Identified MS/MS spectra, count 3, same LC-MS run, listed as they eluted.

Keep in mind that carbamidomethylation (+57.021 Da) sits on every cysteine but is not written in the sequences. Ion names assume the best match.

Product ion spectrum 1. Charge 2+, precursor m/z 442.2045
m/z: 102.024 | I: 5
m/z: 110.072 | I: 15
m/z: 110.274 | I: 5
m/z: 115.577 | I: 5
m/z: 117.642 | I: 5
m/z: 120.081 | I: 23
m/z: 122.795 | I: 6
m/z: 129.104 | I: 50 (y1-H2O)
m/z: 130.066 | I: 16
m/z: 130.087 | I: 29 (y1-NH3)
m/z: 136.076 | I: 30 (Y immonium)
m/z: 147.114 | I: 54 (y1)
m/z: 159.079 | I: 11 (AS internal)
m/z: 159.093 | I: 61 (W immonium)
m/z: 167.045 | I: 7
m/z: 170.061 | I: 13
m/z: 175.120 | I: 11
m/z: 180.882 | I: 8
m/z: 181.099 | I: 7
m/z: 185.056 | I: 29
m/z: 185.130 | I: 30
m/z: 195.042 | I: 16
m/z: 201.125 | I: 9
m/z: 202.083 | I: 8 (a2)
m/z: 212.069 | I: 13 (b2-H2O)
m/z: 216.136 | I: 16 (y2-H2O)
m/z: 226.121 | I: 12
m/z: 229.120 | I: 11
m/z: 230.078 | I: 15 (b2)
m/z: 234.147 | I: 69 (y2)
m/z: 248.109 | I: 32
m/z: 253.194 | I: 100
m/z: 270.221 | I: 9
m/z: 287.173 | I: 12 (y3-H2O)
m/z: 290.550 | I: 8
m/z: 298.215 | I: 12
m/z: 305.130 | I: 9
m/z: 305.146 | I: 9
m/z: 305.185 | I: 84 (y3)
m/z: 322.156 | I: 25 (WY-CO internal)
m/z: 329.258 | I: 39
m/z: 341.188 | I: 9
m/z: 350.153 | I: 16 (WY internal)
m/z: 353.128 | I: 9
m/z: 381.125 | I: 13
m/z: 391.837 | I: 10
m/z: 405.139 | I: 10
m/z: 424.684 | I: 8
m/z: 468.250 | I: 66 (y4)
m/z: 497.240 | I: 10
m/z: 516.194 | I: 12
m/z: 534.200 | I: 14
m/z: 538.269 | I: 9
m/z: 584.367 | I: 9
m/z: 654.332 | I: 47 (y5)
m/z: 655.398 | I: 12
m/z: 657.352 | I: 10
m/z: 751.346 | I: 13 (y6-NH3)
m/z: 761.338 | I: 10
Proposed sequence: DNWYASK 90%
Elemental formula: C40H54N10O13

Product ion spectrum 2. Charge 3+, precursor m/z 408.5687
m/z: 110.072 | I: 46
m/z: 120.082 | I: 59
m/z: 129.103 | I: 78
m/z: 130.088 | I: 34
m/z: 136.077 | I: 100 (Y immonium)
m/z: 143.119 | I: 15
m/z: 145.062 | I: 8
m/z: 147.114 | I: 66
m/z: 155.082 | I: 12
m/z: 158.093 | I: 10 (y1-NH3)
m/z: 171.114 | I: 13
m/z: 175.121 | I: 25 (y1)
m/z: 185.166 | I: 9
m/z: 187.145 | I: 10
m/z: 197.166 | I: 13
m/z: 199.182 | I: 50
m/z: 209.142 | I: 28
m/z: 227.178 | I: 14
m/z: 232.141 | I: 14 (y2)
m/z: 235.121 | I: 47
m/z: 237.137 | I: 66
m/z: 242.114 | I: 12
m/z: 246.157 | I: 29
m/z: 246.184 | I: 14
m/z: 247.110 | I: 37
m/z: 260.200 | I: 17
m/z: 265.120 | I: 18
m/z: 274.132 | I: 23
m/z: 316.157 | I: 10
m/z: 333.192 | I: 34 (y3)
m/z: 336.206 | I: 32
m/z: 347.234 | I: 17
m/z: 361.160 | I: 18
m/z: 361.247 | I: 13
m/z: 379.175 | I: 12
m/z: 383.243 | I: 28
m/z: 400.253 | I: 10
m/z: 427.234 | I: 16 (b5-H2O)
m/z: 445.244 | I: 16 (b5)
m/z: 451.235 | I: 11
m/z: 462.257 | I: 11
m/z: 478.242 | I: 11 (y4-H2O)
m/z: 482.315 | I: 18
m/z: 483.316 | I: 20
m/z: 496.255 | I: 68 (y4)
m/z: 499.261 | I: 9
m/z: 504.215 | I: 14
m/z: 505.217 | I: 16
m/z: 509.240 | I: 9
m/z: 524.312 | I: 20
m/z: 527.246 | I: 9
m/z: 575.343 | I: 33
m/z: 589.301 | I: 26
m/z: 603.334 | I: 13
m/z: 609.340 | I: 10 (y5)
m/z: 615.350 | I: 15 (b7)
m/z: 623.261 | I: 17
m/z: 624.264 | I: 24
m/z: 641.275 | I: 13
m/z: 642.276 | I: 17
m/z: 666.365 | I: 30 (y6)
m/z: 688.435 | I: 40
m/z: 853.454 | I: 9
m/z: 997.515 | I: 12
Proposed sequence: KAASSLGLYTGR 98%
Elemental formula: C53H90N16O17

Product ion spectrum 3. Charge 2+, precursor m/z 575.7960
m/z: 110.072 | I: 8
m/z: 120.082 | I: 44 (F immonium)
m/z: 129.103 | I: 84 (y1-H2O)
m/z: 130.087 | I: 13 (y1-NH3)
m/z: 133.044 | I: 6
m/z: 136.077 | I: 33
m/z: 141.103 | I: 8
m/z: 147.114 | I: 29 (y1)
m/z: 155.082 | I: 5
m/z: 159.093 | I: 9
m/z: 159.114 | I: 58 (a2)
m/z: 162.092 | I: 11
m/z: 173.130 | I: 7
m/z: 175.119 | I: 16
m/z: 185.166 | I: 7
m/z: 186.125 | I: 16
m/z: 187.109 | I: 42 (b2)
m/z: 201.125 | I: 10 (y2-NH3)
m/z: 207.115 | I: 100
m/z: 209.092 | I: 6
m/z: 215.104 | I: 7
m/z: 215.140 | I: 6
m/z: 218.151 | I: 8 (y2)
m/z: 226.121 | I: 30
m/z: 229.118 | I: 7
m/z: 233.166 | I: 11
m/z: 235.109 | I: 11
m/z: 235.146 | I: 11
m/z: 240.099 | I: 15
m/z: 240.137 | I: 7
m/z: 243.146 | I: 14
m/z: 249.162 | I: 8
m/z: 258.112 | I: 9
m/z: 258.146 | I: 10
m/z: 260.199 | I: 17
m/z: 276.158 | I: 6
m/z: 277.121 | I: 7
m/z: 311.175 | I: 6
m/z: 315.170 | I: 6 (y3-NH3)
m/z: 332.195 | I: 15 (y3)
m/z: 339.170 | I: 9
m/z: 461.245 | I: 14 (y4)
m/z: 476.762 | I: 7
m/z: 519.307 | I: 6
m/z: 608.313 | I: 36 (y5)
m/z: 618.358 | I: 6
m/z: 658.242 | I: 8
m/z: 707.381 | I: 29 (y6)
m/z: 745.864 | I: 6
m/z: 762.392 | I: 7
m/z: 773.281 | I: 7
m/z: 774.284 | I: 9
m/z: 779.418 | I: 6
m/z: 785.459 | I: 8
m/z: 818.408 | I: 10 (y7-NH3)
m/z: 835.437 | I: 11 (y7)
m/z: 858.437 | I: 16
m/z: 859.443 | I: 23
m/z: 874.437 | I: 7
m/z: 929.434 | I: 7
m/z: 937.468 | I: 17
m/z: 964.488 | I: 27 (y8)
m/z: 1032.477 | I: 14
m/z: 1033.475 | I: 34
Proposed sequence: SVEQVFENAK 99%
Elemental formula: C50H79N13O18

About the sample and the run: Digestion of the proteins employed trypsin. The mass spectrometer used was Orbitrap Fusion Lumos, with HCD as the fragmentation method.